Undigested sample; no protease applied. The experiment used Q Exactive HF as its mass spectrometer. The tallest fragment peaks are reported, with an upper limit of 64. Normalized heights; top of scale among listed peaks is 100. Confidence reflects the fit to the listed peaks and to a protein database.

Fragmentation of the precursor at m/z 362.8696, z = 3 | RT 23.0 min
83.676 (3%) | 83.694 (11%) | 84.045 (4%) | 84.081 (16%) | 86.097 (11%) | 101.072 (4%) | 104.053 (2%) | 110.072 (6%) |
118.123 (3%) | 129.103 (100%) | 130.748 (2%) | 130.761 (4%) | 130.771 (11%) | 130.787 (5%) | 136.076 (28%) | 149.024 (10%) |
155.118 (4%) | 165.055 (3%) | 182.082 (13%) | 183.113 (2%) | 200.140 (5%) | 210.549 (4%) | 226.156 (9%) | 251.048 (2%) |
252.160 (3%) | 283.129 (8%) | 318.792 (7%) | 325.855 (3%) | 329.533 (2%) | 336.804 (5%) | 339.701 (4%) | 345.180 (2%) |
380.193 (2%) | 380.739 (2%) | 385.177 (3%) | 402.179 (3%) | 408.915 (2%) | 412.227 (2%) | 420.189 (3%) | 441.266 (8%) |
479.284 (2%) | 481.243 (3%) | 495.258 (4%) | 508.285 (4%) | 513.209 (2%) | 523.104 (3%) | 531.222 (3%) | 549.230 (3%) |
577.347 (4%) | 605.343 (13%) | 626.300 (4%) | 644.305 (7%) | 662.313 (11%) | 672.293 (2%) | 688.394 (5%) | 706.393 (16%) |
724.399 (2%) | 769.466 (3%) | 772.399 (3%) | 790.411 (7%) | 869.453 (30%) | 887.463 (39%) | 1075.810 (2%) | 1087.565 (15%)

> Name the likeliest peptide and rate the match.
AKPKIEHTY, secure, 99%

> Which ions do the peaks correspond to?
{"84.045": "Imm-E-H2O", "84.081": "Imm-K-NH3", "86.097": "Imm-L/I", "110.072": "Imm-H", "136.076": "Imm-Y", "182.082": "y1", "183.113": "b2-NH3", "200.140": "b2", "283.129": "y2", "380.193": "int. IEH", "402.179": "y3-H2O", "420.189": "y3", "481.243": "int. IEHT", "508.285": "y8²⁺", "531.222": "y4-H2O", "549.230": "y4", "605.343": "int. PKIEH", "644.305": "y5-H2O", "662.313": "y5", "706.393": "int. PKIEHT", "772.399": "y6-H2O", "790.411": "y6", "869.453": "y7-H2O", "887.463": "y7"}